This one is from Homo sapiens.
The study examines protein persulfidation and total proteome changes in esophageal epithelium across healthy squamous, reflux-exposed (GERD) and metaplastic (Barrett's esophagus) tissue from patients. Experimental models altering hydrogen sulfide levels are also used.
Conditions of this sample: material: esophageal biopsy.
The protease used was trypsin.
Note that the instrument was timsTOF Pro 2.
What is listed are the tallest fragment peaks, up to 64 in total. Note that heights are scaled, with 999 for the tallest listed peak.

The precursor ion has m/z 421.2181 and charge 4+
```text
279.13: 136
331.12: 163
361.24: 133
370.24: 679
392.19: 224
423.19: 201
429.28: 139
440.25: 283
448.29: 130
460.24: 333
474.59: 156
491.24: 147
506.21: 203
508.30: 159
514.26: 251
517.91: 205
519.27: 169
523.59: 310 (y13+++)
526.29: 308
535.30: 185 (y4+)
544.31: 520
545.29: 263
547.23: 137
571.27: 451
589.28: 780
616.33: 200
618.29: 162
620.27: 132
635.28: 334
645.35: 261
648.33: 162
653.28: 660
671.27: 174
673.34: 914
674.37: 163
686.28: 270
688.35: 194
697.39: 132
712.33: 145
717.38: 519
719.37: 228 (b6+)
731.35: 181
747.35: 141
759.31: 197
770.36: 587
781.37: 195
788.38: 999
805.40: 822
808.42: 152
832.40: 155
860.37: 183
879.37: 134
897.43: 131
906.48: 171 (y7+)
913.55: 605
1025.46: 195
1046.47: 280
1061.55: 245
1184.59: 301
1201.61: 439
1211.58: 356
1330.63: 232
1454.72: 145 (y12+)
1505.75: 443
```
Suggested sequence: LNSYIQGKNEKEMK
Certainty: very likely
Modifications: none
Elemental formula: C72H120N20O24S
Calculated monoisotopic mass: 1680.8505 Da
Explained intensity: 6%
Protein match: Heme-binding protein 2 (HEBP2, Q9Y5Z4)
Position in protein: 69-82
Order not fixed by the main ion series: S3-Q6, K8-E10, K11-K14